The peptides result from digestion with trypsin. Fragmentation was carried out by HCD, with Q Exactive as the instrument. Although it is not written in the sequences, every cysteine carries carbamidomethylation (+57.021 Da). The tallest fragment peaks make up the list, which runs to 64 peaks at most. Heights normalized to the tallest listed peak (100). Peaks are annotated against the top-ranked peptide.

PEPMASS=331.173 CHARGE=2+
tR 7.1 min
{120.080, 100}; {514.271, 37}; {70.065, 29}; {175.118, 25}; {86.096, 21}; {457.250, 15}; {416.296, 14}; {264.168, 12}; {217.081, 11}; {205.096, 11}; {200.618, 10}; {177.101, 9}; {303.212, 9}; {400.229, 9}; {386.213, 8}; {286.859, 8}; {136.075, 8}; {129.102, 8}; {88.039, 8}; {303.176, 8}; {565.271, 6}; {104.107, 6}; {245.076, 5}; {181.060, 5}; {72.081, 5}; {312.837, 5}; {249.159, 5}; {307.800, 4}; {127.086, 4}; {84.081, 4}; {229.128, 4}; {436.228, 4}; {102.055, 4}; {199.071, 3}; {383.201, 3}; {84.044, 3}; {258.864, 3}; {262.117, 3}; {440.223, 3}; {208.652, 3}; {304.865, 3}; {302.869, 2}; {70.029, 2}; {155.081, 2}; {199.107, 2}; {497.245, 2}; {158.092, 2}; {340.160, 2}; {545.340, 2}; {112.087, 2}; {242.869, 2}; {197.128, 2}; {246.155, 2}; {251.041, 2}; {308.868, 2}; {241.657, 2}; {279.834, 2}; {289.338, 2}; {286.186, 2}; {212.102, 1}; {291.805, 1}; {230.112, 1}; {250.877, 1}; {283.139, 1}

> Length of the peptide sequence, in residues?
Residues: 7.

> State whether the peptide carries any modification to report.
No, there is none to report.

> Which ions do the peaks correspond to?
175.12,y1 +R
246.16,y2 +A
303.18,y3 +G
400.23,y4 +P
200.62,y4(2+)
457.25,y5 +G
229.13,y5(2+)
514.27,y6 +G
205.10,b2 +FG
262.12,b3 +G
158.09,y1-NH3
383.20,y4-NH3
440.22,y5-NH3
497.25,y6-NH3
177.10,a2
127.09,int(GP-CO)
155.08,int(GP)
212.10,int(GGP)
283.14,int(GPGA)
70.07,immonium P
112.09,immonium R-NH3
120.08,immonium F

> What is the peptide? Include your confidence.
FGGPGAR
Certainty: confident

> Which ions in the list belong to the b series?
b2 and b3.

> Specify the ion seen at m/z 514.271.
The ion observed at m/z 514.271 is y6. It represents the last 6 residues (GGPGAR), charge 1+.